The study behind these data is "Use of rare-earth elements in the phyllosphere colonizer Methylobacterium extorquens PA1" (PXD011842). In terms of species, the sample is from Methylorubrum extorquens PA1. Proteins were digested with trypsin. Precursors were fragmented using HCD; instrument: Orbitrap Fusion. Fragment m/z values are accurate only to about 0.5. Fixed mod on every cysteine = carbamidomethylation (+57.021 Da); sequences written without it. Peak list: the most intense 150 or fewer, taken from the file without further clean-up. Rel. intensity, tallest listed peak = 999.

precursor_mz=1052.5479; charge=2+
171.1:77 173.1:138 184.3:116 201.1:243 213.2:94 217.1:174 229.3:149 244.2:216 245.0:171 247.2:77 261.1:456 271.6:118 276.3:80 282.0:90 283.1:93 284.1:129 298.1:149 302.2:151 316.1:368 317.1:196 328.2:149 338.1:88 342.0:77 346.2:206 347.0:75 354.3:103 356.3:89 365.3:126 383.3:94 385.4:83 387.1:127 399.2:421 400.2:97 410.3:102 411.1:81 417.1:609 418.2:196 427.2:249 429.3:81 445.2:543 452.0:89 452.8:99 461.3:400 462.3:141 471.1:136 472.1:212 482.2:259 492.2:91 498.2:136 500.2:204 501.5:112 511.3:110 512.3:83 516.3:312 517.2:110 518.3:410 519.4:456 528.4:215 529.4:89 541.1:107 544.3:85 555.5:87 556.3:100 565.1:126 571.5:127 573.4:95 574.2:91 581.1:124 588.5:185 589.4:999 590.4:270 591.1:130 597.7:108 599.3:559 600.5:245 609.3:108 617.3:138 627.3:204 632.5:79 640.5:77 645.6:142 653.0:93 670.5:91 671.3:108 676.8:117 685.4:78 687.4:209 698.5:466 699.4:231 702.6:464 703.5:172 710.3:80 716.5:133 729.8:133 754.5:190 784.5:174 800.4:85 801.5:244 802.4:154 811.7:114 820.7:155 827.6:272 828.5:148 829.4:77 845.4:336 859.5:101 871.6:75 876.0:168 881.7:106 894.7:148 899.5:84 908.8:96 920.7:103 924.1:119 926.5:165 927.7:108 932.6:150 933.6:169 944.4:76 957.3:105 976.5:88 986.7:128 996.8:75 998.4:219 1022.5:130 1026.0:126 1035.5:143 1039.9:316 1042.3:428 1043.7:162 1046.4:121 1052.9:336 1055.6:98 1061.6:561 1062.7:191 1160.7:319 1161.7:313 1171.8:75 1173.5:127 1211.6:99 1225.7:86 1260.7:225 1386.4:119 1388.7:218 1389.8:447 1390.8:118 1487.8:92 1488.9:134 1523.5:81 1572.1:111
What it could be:
1) VTDEATVEVVEMVLAGSINK - 0.99
Elemental formula: C90H154N22O33S
Calculated monoisotopic mass: 2103.0769 Da
Share of listed intensity explained: 34%
Bond coverage: 16 of 19
Precursor neutral mass: 2103.081 Da
Residues whose order the peaks leave open: V1-T2, S17-I18, N19-K20
Peaks accounted for:
173.1 → a2
201.1 → b2
244.2 → y2-NH3
261.1 → y2
316.1 → b3
356.3 → y3-H2O
427.2 → b4-H2O
445.2 → b4
461.3 → y4
462.3 → y4 13C
498.2 → b5-H2O
516.3 → b5
517.2 → b5 13C
518.3 → y5
589.4 → y6
590.4 → y6 13C
599.3 → b6-H2O
617.3 → b6
685.4 → y7-NH3
702.6 → y7
703.5 → y7 13C
716.5 → b7
784.5 → y8-NH3
801.5 → y8
802.4 → y8 13C
845.4 → b8
926.5 → b9-H2O
932.6 → y9
944.4 → b9
1061.6 → y10
1062.7 → y10 13C
1160.7 → y11
1487.8 → y14